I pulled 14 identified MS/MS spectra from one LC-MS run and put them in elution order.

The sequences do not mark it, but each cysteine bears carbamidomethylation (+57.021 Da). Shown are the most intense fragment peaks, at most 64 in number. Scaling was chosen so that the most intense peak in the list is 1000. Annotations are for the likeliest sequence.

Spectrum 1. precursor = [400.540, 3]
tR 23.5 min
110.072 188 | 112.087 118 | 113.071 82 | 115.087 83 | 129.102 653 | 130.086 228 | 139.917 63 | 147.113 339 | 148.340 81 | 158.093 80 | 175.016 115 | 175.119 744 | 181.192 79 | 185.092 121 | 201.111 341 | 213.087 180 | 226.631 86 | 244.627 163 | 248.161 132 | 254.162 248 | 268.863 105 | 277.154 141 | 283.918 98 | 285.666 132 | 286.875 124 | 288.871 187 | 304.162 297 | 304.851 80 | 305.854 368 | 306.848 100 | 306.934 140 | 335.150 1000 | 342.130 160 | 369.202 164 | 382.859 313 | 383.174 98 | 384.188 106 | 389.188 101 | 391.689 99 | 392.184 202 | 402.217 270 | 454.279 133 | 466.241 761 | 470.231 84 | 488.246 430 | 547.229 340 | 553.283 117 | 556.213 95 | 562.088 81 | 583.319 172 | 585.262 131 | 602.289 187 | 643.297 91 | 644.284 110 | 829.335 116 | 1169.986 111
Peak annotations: 175.119 y1, 129.102 b2 2+, 488.246 y4, 201.111 y3 2+, 304.162 y2, 602.289 y5, 244.627 y4 2+, 342.130 PDE internal, 585.262 y5-NH3, 112.087 immonium R-NH3, 829.335 y7-NH3, 384.188 y3-NH3, 391.689 b7-NH3 2+, 226.631 b4-NH3 2+, 470.231 y4-H2O, 158.093 y1-NH3
Sequences that fit:
  KKPDENSPER (99%)
Bond coverage: 6 of 9
Protein: M20/M25/M40 family metallo-hydrolase (GQ588_07570, A0A857DJF7)

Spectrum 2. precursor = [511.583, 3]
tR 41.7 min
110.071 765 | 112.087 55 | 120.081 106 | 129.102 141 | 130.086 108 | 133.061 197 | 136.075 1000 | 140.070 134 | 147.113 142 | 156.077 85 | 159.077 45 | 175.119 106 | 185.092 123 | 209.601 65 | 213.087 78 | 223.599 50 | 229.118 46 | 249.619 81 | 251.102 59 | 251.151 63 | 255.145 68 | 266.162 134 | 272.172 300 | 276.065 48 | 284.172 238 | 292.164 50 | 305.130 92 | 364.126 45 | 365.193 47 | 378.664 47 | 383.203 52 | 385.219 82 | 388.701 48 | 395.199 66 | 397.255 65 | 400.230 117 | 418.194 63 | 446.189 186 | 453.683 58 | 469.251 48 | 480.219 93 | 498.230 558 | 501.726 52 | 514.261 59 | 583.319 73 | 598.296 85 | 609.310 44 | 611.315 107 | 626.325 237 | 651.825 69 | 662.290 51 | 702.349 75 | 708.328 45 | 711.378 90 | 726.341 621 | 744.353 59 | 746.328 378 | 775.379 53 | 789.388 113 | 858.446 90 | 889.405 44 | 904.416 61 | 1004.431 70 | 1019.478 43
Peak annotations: 136.075 immonium Y, 110.071 immonium H, 726.341 b6-H2O, 498.230 b4-H2O, 284.172 y2, 626.325 y5, 147.113 y1, 129.102 y1-H2O, 266.162 y2-H2O, 789.388 y6, 130.086 y1-NH3, 611.315 b5-H2O, 480.219 DNLH internal, 385.219 RID internal, 249.619 b4-H2O 2+, 213.087 b2-H2O, 702.349 y11 2+, 1004.431 b8-H2O, 651.825 y10 2+, 395.199 y6 2+, 397.255 y3, 251.151 LH internal, 904.416 y7, 744.353 b6, 514.261 ERID internal, 112.087 immonium R-NH3, 365.193 NLH internal, 229.118 ID internal, 889.405 b7-H2O
Sequences that fit:
  ETERIDYDNLHK (99%)
Bond coverage: 8 of 11
Protein: Serine hydroxymethyltransferase (glyA, A0A857DN11)

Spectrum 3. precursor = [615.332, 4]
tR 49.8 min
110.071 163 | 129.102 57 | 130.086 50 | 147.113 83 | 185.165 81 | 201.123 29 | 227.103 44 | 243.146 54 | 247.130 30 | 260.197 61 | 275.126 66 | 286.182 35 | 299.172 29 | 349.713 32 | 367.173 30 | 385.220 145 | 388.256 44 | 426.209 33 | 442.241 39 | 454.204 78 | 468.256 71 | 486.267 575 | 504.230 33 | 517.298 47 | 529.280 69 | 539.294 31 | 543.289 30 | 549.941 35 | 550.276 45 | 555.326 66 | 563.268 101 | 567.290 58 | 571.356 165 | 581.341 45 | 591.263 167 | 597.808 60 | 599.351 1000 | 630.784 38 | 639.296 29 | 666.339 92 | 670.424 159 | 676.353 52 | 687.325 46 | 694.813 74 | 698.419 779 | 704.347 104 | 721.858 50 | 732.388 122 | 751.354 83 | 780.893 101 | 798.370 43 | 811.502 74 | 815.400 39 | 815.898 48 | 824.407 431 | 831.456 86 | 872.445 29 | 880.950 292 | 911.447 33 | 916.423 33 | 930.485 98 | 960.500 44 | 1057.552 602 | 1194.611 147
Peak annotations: 599.351 b5, 698.419 b6, 1057.552 y9, 486.267 b4, 824.407 y14 2+, 880.950 y15 2+, 571.356 a5, 110.071 immonium H, 670.424 a6, 1194.611 y10, 385.220 b3, 732.388 y6, 780.893 y13 2+, 930.485 y16 2+, 666.339 y11 2+, 831.456 y7, 147.113 y1, 454.204 STQH internal, 811.502 b7, 468.256 b4-H2O, 529.280 y9 2+, 275.126 HH internal, 260.197 y2, 597.808 y10 2+, 129.102 y1-H2O, 721.858 y12-NH3 2+, 130.086 y1-NH3, 815.898 y14-NH3 2+, 517.298 y4, 550.276 y14 3+ iso1, 581.341 b5-H2O, 227.103 PE internal, 960.500 y8, 388.256 y3, 815.400 y14-H2O 2+, 549.941 y14 3+, 504.230 TQHH internal, 349.713 b6 2+, 367.173 TQH internal, 543.289 b14 3+, 247.130 HH-CO internal, 201.123 IS internal
Sequences that fit:
  RIDTIVISTQHHPEVSQEQIK (99%)
Bond coverage: 16 of 20
Protein: S-adenosylmethionine synthase (metK, A0A857DKX2)

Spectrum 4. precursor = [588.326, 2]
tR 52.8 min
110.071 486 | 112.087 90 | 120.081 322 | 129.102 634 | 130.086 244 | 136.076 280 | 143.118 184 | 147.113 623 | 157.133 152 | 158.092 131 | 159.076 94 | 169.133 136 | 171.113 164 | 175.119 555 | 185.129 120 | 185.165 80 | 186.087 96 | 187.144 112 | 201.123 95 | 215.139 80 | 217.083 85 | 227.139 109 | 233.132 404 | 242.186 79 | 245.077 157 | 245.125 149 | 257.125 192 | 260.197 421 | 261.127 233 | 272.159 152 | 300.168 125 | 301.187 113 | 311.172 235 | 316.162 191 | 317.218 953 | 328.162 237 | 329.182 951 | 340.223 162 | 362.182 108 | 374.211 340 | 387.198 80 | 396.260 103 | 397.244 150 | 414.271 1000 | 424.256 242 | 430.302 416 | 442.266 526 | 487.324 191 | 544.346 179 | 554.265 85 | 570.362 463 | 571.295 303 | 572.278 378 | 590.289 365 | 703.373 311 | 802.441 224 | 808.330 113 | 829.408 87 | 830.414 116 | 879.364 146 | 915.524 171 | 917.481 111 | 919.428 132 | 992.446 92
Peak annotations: 129.102 y1-H2O, 147.113 y1, 233.132 a2, 572.278 y7-H2O, 590.289 y7, 374.211 b3, 703.373 y8, 130.086 y1-NH3, 261.127 b2, 802.441 y9, 915.524 y10
Sequences that fit:
  M[+15.9949]ILVIGGGSQGK (90%)
Bond coverage: 5 of 11
Protein: Adenosylcobinamide kinase (GQ588_08420, A0A857DJV7)

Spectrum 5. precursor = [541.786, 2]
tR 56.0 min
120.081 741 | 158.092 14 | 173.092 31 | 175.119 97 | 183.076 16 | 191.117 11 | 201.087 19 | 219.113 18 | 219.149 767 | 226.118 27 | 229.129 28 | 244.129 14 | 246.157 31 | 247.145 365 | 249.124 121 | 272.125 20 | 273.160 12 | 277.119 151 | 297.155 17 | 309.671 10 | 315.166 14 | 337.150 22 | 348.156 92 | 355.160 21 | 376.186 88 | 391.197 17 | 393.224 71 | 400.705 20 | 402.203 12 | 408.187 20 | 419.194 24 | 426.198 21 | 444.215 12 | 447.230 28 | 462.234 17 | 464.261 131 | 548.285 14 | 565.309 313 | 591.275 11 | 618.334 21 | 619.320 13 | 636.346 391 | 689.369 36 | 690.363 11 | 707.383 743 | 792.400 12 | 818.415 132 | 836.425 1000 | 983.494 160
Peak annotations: 836.425 y8, 219.149 a2, 707.383 y7, 120.081 immonium F, 636.346 y6, 247.145 b2, 565.309 y5, 983.494 y9, 277.119 FE internal, 818.415 y8-H2O, 464.261 y4, 249.124 FE-CO internal, 175.119 y1, 348.156 FEA internal, 376.186 b3, 393.224 y3, 689.369 y7-H2O, 173.092 AT internal, 246.157 y2, 226.118 AAT-H2O internal, 419.194 FEAA internal, 618.334 y6-H2O, 272.125 EAA internal, 201.087 EA internal, 219.113 AF internal, 391.197 ATAF internal, 183.076 EA-H2O internal, 315.166 AATA internal, 548.285 y5-NH3, 158.092 y1-NH3, 244.129 AAT internal, 690.363 y7-NH3, 191.117 AF-CO internal, 309.671 y6-H2O 2+
Sequences that fit:
  VFEAATAFAR (99%)
Bond coverage: 9 of 9
Protein: tryptophan synthase (GQ588_08295, A0A857DH23)

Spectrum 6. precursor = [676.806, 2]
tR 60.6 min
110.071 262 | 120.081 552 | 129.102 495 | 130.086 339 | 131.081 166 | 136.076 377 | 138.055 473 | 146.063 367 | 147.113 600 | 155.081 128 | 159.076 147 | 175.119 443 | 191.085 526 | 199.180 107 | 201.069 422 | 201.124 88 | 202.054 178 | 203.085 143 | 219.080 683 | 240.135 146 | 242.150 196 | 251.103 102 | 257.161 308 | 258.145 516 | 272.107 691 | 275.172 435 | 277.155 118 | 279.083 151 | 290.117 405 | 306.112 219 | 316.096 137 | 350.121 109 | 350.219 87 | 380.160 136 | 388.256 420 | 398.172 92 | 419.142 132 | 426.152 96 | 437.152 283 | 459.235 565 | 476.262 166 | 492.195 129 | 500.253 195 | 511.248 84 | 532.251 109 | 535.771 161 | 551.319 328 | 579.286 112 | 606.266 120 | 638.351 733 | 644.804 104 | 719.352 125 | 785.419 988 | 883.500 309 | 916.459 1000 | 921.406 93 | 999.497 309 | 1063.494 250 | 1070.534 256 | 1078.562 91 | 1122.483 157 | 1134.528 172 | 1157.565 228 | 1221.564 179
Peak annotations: 916.459 y7, 785.419 y6, 638.351 y5, 272.107 b3-H2O, 219.080 b2, 147.113 y1, 120.081 immonium F, 191.085 a2, 258.145 y2-NH3, 129.102 y1-H2O, 275.172 y2, 201.069 b2-H2O, 388.256 y3, 290.117 b3, 136.076 immonium Y, 130.086 y1-NH3, 551.319 y4, 999.497 y8-CH4SO, 257.161 y2-H2O, 437.152 b4, 1070.534 y9-CH4SO, 1063.494 y8, 1157.565 y10-CH4SO, 306.112 SAM[+15.9949] internal, 242.150 LQ internal, 500.253 y8-CH4SO 2+, 1221.564 y10, 1134.528 y9, 131.081 SA-CO internal, 279.083 M[+15.9949]M internal, 159.076 SA internal, 380.160 FSY-H2O internal, 419.142 b4-H2O, 277.155 YL internal, 532.251 y8 2+, 350.121 AM[+15.9949]M internal, 644.804 precursor-CH4SO 2+, 251.103 SY internal, 426.152 M[+15.9949]MF internal, 398.172 FSY internal
Sequences that fit:
  MSAM[+15.9949]MFSYLQK (99%)
Bond coverage: 10 of 10
Protein: Phosphoribosylaminoimidazole-succinocarboxamide synthase (purC, A0A857DIU4)

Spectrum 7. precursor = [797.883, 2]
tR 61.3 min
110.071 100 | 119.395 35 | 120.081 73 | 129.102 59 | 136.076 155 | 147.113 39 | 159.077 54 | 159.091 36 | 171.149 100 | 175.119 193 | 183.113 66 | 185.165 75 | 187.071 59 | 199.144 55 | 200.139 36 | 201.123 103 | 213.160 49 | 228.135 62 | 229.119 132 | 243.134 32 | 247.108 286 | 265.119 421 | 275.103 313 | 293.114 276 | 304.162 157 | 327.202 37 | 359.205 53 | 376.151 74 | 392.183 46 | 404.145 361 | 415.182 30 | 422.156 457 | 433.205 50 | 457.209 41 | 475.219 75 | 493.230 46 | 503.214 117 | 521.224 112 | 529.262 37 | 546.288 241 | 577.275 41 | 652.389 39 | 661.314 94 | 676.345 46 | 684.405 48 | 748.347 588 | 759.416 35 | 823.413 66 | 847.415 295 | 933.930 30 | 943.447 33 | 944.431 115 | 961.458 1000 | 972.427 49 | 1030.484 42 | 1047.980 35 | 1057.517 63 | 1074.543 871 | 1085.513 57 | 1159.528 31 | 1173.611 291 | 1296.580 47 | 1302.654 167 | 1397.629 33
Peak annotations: 961.458 y8, 1074.543 y9, 748.347 b6, 422.156 b3, 265.119 a2, 404.145 b3-H2O, 275.103 b2-H2O, 847.415 b7, 1173.611 y10, 293.114 b2, 546.288 y4, 175.119 y1, 1302.654 y11, 304.162 y2, 136.076 immonium Y, 229.119 EV internal, 503.214 b4-H2O, 944.431 y8-NH3, 521.224 b4, 201.123 EV-CO internal, 661.314 y5, 185.165 VI-CO internal, 1057.517 y9-NH3, 228.135 IN internal, 433.205 y3, 213.160 VI internal, 392.183 YEV internal, 493.230 a4, 529.262 y4-NH3, 327.202 VIN internal, 200.139 IN-CO internal, 943.447 y8-H2O, 243.134 LE internal
Sequences that fit:
  EYEVINVSDLEER (99%)
Bond coverage: 11 of 12
Protein: Large ribosomal subunit protein uL15 (rplO, A0A857DG21)

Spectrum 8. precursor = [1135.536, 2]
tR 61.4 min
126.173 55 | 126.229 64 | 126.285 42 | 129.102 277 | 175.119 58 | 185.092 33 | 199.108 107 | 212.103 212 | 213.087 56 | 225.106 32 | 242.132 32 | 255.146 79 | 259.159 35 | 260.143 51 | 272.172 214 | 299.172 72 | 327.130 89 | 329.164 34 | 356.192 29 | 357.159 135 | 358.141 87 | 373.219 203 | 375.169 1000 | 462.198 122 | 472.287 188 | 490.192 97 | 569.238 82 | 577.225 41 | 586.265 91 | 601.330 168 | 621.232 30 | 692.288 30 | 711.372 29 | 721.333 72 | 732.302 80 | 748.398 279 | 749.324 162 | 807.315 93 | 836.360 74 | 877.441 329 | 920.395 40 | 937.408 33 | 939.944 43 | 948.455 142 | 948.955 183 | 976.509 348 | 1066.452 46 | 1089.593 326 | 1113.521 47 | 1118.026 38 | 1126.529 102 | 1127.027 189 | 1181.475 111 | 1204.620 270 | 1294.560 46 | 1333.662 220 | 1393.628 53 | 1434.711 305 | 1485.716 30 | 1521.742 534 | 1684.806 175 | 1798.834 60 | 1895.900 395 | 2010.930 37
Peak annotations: 375.169 b3, 1521.742 y13, 1895.900 y16, 976.509 y8, 877.441 y7, 1089.593 y9, 1434.711 y12, 748.398 y6, 1204.620 y10, 1333.662 y11, 272.172 y2, 212.103 PN internal, 373.219 y3, 1127.027 precursor-NH3 2+, 472.287 y4, 948.955 y16 2+ iso1, 1684.806 y14, 601.330 y5, 749.324 b6, 948.455 y16 2+, 357.159 b3-H2O, 462.198 PNYS internal, 1181.475 b10, 199.108 TP internal, 1126.529 precursor-H2O 2+, 490.192 DPNY internal, 586.265 b5, 327.130 DPN internal, 358.141 b3-NH3, 569.238 b5-NH3, 732.302 b6-NH3, 255.146 y2-NH3, 836.360 b7, 721.333 a6, 1798.834 y15, 175.119 y1, 213.087 DP internal, 1393.628 b12, 260.143 b2, 1294.560 b11, 1066.452 b9, 939.944 y16-NH3 2+, 2010.930 y17, 185.092 DP-CO internal, 937.408 b8, 242.132 b2-H2O, 692.288 PNYSTE internal, 356.192 y3-NH3
Sequences that fit:
  KMDPNYSTEDIVEFEVTPR (99%)
Bond coverage: 17 of 18
Protein: Transcription termination/antitermination protein NusA (nusA, A0A857DFZ6)

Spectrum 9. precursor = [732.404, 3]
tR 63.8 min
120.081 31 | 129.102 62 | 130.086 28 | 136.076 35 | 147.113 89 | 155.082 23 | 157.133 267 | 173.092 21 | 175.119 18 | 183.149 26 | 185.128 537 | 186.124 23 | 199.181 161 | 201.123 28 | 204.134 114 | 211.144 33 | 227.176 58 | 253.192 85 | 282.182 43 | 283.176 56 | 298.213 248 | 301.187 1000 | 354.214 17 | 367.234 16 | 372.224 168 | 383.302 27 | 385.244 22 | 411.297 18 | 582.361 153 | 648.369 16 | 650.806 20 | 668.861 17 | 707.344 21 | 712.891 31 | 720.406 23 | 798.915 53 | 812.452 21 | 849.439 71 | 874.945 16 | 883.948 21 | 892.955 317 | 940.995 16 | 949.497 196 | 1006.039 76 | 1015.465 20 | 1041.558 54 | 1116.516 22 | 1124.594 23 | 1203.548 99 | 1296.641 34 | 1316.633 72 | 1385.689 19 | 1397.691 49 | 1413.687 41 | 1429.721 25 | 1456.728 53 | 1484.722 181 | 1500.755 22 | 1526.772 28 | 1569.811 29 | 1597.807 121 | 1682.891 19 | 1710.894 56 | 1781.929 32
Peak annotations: 301.187 y3, 185.128 b2, 892.955 y17 2+, 157.133 a2, 298.213 b3, 949.497 y18 2+, 372.224 y4, 199.181 II-CO internal, 582.361 y6, 204.134 y2, 147.113 y1, 1006.039 y19 2+, 849.439 y16 2+, 129.102 y1-H2O, 227.176 II internal, 283.176 y3-H2O, 1710.894 b16, 1041.558 y20 2+, 798.915 y15 2+, 282.182 PLA internal, 211.144 PL internal, 712.891 y13 2+, 201.123 IS internal, 130.086 y1-NH3, 383.302 a4, 183.149 PL-CO internal, 155.082 PG internal, 186.124 y2-H2O, 385.244 AIIS internal, 812.452 y8, 883.948 y17-H2O 2+, 1682.891 a16, 411.297 b4, 354.214 y4-H2O, 648.369 y12 2+
Sequences that fit:
  IAIISTGDELRDVTEPLAPGK (99%)
Bond coverage: 15 of 20
Protein: Molybdopterin molybdenumtransferase (GQ588_12075, A0A857DML2)

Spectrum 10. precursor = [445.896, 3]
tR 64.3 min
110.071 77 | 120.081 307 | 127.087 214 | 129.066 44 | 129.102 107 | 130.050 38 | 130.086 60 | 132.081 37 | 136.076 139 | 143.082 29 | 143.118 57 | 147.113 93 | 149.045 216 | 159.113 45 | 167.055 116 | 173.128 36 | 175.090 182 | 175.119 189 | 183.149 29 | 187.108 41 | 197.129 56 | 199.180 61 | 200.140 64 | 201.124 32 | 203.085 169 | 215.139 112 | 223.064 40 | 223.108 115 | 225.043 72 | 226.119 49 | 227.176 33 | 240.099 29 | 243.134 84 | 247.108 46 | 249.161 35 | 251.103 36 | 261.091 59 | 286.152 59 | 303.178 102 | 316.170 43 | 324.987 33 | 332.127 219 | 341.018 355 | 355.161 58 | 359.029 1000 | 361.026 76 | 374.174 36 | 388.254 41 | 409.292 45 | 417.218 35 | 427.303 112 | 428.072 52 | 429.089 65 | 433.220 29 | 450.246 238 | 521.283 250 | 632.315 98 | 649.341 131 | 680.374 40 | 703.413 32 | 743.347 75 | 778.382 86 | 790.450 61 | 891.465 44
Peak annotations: 120.081 immonium F, 521.283 y4, 450.246 y3, 332.127 b3, 175.119 y1, 175.090 a2, 203.085 b2, 649.341 y5, 303.178 y2, 632.315 y5-NH3, 778.382 y6, 286.152 y2-NH3, 891.465 y7, 374.174 MEI internal, 433.220 y3-NH3
Sequences that fit:
  AMEILEQAFQR (99%)
Bond coverage: 9 of 10
Protein: Acetylornithine aminotransferase (argD, A0A857DKM6)

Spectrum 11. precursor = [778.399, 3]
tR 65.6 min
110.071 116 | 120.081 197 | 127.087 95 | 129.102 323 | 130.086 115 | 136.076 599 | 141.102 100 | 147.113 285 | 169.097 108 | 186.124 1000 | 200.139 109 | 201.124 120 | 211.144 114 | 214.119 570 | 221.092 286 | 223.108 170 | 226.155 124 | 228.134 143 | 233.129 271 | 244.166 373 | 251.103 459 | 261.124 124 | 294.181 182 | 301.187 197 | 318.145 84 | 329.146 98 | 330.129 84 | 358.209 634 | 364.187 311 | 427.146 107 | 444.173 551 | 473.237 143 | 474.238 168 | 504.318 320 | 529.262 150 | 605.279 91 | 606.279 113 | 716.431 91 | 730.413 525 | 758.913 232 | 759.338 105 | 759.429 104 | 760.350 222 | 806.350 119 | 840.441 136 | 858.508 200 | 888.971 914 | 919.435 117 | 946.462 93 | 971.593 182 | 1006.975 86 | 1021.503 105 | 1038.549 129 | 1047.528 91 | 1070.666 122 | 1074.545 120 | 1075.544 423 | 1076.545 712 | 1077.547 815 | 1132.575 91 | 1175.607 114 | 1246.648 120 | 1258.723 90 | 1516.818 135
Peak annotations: 186.124 a2, 888.971 y17 2+, 136.076 immonium Y, 214.119 b2, 444.173 b4, 730.413 y6, 129.102 y1-H2O, 504.318 y4, 221.092 YG internal, 147.113 y1, 233.129 PY-CO internal, 758.913 y15 2+, 858.508 y7, 120.081 immonium F, 294.181 y2, 971.593 y8, 840.441 y16 2+, 1516.818 y15, 226.155 KP internal, 261.124 PY internal, 1070.666 y9, 130.086 y1-NH3, 211.144 IP internal, 427.146 b4-NH3, 329.146 b3, 1258.723 y11, 330.129 VDD internal, 318.145 PYG internal
Sequences that fit:
  NVDDIPYGGGSGMVLKPEPLFK (99%)
Bond coverage: 14 of 21
Protein: tRNA (guanine-N(1)-)-methyltransferase (trmD, A0A857DH92)

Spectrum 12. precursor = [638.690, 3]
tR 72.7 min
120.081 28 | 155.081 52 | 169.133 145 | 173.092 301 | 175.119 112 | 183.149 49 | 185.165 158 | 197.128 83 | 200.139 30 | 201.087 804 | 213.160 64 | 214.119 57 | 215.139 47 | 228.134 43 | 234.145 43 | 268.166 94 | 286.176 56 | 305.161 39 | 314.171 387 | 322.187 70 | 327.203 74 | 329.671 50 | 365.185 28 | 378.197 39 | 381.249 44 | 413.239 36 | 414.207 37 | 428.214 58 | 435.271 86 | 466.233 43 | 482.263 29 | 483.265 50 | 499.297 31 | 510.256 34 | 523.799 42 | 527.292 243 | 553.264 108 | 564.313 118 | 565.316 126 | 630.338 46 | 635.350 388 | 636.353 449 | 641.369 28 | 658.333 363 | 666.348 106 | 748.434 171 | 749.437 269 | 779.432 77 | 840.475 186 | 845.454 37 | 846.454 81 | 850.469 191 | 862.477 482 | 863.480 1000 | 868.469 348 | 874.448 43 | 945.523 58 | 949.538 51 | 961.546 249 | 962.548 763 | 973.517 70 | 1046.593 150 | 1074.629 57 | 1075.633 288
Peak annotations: 658.333 b5, 868.469 b7, 527.292 b4, 850.469 y8, 840.475 a7, 1046.593 y10, 553.264 y5, 666.348 y6, 779.432 y7, 949.538 y9, 329.671 b5 2+, 483.265 b8 2+, 630.338 a5, 466.233 y4, 234.145 y2, 523.799 y10 2+, 378.197 b6 2+, 414.207 b3, 499.297 a4, 365.185 y3
Sequences that fit:
  REQIMPLPVALISTMSK (99%)
Bond coverage: 13 of 16
Protein: Flavin reductase family protein (GQ588_00230, A0A857DFZ5)
Apparently also in the isolation window: AEIVNLAEIFR/2 at m/z 637.86, with 175.119 y1, 201.087 b2, 314.171 b3, 322.187 y2, 413.239 b4, 435.271 y3, 564.313 y4, 635.350 y5, 748.434 y6, 862.477 y7, 961.546 y8, 1074.629 y9

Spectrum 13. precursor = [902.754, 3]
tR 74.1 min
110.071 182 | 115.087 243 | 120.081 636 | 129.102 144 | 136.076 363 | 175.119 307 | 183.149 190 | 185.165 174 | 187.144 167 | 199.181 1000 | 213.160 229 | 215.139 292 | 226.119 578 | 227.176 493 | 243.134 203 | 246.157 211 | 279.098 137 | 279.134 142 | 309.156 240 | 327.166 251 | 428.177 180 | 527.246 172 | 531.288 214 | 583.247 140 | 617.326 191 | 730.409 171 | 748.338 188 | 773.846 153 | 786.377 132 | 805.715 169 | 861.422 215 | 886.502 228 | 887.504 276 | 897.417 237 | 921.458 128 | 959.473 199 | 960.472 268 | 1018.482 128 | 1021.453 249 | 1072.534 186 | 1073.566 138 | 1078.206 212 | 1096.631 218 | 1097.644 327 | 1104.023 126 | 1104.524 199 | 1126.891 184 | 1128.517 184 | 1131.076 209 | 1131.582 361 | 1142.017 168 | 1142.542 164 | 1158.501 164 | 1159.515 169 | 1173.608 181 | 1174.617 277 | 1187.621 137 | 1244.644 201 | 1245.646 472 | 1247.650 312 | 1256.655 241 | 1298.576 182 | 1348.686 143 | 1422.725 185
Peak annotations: 120.081 immonium F, 136.076 immonium Y, 175.119 y1, 327.166 PQT internal, 1021.453 y9, 309.156 PQT-H2O internal, 861.422 y8, 531.288 y5, 1104.524 y20 2+ iso1, 748.338 y7, 1298.576 y12-CH4SO, 110.071 immonium H, 527.246 PQTAE internal, 1159.515 y10 iso1, 1142.542 b10-H2O, 1158.501 y10, 773.846 y14 2+, 583.247 b5-H2O, 1104.023 y20 2+
Sequences that fit:
  [-17.0265]-QYPQTAEIFVALGM[+15.9949]HCLGCPSATR (90%)
Bond coverage: 8 of 23
Protein: DUF1858 domain-containing protein (GQ588_11425, A0A857DKF1)
Apparently also in the isolation window: ILFSNDAFGQHIASTERFDDELPLGVILEEAR/4 at m/z 901.46, with 227.176 b2, 246.157 y2, 617.326 y5, 730.409 y6, 886.502 y8, 1096.631 y10

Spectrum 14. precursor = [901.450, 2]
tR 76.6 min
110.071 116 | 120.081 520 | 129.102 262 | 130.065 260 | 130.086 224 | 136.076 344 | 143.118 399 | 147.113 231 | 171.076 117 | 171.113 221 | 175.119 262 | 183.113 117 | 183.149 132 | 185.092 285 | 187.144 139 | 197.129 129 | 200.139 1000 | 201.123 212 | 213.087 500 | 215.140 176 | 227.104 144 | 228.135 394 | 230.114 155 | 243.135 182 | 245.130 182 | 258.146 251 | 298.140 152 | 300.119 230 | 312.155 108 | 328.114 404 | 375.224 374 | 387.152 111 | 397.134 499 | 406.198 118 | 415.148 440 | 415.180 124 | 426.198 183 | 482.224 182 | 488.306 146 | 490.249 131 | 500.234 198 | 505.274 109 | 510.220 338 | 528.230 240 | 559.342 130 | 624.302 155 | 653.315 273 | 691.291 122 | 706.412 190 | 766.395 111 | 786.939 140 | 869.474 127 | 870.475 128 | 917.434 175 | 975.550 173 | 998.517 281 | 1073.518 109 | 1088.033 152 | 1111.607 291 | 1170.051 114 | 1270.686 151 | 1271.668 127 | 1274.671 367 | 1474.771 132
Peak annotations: 120.081 immonium F, 213.087 b2, 397.134 b4-H2O, 415.148 b4, 328.114 b3, 375.224 y3, 1274.671 y10, 136.076 immonium Y, 510.220 b5-H2O, 1111.607 y9, 185.092 a2, 998.517 y8, 129.102 y1-H2O, 258.146 y2-H2O, 528.230 b5, 147.113 y1, 300.119 a3, 130.086 y1-NH3, 201.123 SL internal, 500.234 a5, 706.412 y6, 243.135 LE internal, 215.140 LE-CO internal, 488.306 y4, 1474.771 y12, 559.342 y5, 870.475 y7 iso1, 869.474 y7, 691.291 b6, 406.198 YLE internal, 183.113 SL-H2O internal, 387.152 a4
Sequences that fit:
  DPDSLYLEYFALVEK (99%)
Bond coverage: 12 of 14
Protein: Histidinol-phosphatase (GQ588_11445, A0A857DLE1)

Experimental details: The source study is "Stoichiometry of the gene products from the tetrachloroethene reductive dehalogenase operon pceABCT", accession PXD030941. This one is from Dehalobacter restrictus. Protease for the digest: trypsin. Instrument and fragmentation method: Orbitrap Exploris 480, HCD.